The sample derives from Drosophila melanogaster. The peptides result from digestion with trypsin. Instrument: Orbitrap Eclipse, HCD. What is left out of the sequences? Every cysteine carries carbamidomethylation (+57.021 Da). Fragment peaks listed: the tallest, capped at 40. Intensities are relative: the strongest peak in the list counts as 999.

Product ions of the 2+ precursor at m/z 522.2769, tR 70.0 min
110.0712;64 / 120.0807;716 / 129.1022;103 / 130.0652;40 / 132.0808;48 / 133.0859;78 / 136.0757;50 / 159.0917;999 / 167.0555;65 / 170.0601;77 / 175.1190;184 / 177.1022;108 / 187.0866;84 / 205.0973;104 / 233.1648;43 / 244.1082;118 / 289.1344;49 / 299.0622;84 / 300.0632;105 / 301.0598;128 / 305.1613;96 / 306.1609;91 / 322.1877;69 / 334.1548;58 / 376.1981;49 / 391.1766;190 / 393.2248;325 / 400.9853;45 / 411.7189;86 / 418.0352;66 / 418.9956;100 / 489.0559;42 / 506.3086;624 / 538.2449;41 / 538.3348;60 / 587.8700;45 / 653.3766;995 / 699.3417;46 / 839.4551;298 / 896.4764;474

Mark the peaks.
imm(F) at 120.0807, imm(W) at 159.0917, y1 at 175.1190, a2 at 177.1022, b2-H2O at 187.0866, b2 at 205.0973, internal GW at 244.1082, y2-NH3 at 305.1613, internal WF-CO at 306.1609, y2 at 322.1877, internal WF at 334.1548, y3-NH3 at 376.1981, b3 at 391.1766, y3 at 393.2248, y6-NH3^2 at 411.7189, y4 at 506.3086, b4 at 538.2449, y5 at 653.3766, y6 at 839.4551, y7 at 896.4764

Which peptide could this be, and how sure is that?
FGWFIAFR
Match confidence: confident